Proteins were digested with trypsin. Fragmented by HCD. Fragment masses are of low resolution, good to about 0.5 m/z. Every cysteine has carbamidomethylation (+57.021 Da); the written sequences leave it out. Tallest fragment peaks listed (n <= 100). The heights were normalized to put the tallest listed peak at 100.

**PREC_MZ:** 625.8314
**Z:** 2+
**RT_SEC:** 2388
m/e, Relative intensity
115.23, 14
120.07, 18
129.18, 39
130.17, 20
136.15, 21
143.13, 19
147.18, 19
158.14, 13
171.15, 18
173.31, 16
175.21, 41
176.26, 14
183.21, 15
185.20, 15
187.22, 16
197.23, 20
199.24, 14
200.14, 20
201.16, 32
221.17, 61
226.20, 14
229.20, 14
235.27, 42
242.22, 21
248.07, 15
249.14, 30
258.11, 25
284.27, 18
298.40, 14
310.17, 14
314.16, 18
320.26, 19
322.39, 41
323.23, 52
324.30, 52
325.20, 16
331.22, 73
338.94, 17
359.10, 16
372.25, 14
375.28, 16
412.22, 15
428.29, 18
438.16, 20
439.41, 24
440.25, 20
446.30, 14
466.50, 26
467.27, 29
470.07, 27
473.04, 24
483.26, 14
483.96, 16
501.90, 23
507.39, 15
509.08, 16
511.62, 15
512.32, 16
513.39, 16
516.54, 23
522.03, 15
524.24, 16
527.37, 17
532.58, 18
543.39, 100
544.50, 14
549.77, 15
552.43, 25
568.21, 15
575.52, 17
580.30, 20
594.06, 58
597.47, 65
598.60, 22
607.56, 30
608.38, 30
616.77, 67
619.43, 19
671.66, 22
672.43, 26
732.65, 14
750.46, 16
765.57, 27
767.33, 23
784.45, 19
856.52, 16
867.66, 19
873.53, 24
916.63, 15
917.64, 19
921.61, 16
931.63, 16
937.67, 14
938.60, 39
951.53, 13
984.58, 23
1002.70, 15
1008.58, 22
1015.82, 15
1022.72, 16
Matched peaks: 120.07 [imm F]; 158.14 [y1-NH3]; 175.21 [y1]; 221.17 [a2]; 249.14 [b2]; 320.26 [b3]; 331.22 [y3]; 428.29 [y4-H2O]; 446.30 [y4]; 466.50 [y8²⁺]; 467.27 [b4]; 543.39 [y5]; 544.50 [y5 M+1]; 575.52 [y10²⁺]; 580.30 [b5]; 616.77 [prec-H2O²⁺]; 784.45 [y7]; 931.63 [y8]; 984.58 [y9-H2O]; 1002.70 [y9]
Peptide: TFAM[+15.9949]IKPDGVR
Confidence in the match: high, 99%
Next best: -
Modified residues: oxidation on M4
Calculated monoisotopic mass: 1249.6489 Da
Intensity explained: 27%
Cleavages seen: 9 of 10
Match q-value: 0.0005
Source protein: Nucleoside diphosphate kinase (ndk, Q9RRJ1)
Organism: Deinococcus radiodurans
Measured neutral mass: 1249.648 Da
Residues the ladder does not order: G9-V10